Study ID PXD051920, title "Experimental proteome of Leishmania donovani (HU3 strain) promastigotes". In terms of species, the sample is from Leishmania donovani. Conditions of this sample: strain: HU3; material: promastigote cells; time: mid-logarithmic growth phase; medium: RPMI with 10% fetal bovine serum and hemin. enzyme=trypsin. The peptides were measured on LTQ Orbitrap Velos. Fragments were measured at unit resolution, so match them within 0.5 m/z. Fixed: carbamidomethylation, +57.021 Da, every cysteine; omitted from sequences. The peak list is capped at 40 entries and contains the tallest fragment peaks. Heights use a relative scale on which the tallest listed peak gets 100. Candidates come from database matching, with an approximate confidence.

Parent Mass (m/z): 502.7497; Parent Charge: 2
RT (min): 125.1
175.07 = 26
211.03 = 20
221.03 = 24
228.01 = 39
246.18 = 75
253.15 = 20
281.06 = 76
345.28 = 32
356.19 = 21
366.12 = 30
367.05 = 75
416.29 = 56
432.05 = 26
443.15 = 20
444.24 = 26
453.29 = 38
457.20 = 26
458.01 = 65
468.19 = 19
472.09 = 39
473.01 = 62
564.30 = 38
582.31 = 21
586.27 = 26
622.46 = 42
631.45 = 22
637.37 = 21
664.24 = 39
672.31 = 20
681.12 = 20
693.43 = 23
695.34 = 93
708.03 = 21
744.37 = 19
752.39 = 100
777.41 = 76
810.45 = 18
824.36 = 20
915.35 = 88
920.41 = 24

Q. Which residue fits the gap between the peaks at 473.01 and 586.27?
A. Between the peaks lies a gap of 113.26, matching leucine or isoleucine (L/I), for which the residue mass is 113.08.

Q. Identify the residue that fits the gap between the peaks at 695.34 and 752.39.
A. gap=57.05; residue=glycine (G); residue mass=57.02

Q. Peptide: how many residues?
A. 9 amino acid residues.

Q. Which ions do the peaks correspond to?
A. [(253.15, "y2+"), (473.01, "y4+"), (586.27, "y5+"), (695.34, "b6+"), (752.39, "b7+"), (915.35, "b8+")]

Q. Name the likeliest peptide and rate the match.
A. (pyro)-QGHILYGYA
Match confidence: probable, 95%

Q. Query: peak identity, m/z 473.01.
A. m/z 473.01 = y4+; the last 4 residues (YGYA), charge 1+.

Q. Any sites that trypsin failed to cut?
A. No, none.

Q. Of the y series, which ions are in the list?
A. y2, y4 and y5.

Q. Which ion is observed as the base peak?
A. The m/z 752.39 peak is b7+, meaning the first 7 residues (QGHILYG), charge 1+.